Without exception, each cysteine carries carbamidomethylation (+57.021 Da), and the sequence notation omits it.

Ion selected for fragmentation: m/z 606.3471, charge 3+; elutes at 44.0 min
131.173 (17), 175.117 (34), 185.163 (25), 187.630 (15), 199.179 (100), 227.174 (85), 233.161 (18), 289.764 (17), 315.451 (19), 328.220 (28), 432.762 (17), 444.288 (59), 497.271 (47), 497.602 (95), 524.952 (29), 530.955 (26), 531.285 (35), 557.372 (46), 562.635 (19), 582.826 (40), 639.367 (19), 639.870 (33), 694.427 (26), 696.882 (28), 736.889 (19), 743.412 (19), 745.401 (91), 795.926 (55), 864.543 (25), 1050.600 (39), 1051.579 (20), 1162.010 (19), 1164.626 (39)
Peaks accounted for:
y1	175.117
y4	444.288
y5	557.372
y6	694.427
y8	864.543
y10	1050.600
y11	1164.626
y11 2+	582.826
y12 2+	639.367
y13 2+	696.882
y14 2+	745.401
y14 3+	497.271
y15 2+	795.926
y15 3+	530.955
b2	227.174
b3	328.220
y14-NH3 2+	736.889
a2	199.179
y15 3+ isotope	531.285
Proposed sequence: ILTPDLNGEGLHIGIVR (0.99)
Mods: none
Elemental formula: C81H137N23O24
Monoisotopic mass: 1816.0207 Da
Intensity explained: 70%
Bond coverage: 11 of 16
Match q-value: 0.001
Order not shown by the fragments: G8-E9, G10-L11, G14-V16

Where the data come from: The digestion used trypsin. MS2 spectra: HCD, acquired on Orbitrap Exploris 480.